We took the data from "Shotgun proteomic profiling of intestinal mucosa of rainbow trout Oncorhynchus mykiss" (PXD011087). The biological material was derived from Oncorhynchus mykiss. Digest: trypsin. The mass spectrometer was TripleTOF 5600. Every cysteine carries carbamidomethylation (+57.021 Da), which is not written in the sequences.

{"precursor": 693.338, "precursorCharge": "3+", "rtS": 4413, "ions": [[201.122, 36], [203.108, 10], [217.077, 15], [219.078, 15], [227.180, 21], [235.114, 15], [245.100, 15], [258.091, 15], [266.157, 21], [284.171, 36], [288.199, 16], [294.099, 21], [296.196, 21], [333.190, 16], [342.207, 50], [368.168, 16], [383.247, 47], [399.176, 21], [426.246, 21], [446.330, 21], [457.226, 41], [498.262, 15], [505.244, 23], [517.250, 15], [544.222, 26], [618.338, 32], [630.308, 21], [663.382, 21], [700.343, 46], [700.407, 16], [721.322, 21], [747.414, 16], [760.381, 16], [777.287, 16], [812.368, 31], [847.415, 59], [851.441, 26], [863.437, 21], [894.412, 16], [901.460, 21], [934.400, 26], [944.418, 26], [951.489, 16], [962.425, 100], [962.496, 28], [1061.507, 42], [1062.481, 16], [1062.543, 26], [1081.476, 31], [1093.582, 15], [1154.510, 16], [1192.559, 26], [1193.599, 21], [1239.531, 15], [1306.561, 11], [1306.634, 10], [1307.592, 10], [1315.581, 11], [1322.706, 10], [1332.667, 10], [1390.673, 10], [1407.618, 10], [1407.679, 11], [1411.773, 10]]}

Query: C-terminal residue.
That is lysine (K).

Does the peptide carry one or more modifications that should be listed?
No, none to report.

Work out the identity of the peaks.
{"962.425": "y8", "847.415": "y7", "342.207": "b3", "383.247": "y3", "700.343": "y6", "1061.507": "y9", "284.171": "y2", "201.122": "a2", "812.368": "y14^2+", "944.418": "y8-18", "1192.559": "y10", "498.262": "y4", "1407.618": "y12"}

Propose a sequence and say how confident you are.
{"LDLLSETNMVDFAMDVHK": "99%"}

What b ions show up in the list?
b3.

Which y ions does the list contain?
y2, y3, y4, y6, y7, y8, y9, y10, y12 and y14.

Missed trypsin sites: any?
No.